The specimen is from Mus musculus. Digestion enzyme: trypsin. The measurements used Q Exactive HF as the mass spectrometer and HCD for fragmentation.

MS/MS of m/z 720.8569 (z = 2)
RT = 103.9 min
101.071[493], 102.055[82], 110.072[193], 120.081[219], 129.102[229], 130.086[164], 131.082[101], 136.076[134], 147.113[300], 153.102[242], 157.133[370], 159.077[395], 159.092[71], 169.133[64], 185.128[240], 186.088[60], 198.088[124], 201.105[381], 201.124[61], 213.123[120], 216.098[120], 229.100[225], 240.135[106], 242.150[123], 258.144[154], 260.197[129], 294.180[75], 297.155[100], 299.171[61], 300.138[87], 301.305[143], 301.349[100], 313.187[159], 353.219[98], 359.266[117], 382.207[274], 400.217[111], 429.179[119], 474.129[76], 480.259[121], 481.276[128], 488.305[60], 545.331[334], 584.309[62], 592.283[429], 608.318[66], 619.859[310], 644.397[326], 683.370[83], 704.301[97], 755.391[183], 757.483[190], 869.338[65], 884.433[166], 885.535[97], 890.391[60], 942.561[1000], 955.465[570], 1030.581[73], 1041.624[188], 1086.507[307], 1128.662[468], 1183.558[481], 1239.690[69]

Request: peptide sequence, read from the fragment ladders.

The 2+ precursor ion, m/z 720.8569, has neutral mass 1439.699 Da.

y ions: C-terminus first, starting mass water plus a proton (19.018):
y1 147.113: +128.095 = K
y2 294.180: +147.067 = F
y3 480.259: +186.079 = W
y4 608.318: +128.059 = Q
y5 755.391: +147.073 = F
y6 884.433: +129.042 = E
y7 955.465: +71.032 = A
y8 1086.507: +131.042 = M
y9 1183.558: +97.051 = P
MH+ exceeds the last y ion by 257.15, corresponding to perhaps E + K, or R + T (order unknown)

b ladder, starting at 1.007 for a proton, read from the N-terminus:
b2 159.077: +158.070 = perhaps A + S, or G + T (order unknown)
b3 258.144: +99.067 = V

That gives [gap 158.070]VPMAEFQWFK; these steps do not settle the rest.

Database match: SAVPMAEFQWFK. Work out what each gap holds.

158.070 = SA (calculated 158.069)
Total: 1439.691 Da calculated, 1439.699 Da from the precursor.

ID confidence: 0.90
Matched peaks: 101.071 [imm Q] | 102.055 [imm E] | 120.081 [imm F] | 129.102 [y(1)-H2O] | 130.086 [y(1)-NH3] | 131.082 [a(2)] | 147.113 [y(1)] | 159.077 [b(2)] | 159.092 [imm W] | 240.135 [b(3)-H2O] | 258.144 [b(3)] | 294.180 [y(2)] | 300.138 [int. PMA] | 429.179 [int. PMAE] | 480.259 [y(3)] | 592.283 [y(9)^2] | 608.318 [y(4)] | 704.301 [int. PMAEFQ] | 755.391 [y(5)] | 884.433 [y(6)] | 955.465 [y(7)] | 1086.507 [y(8)] | 1183.558 [y(9)]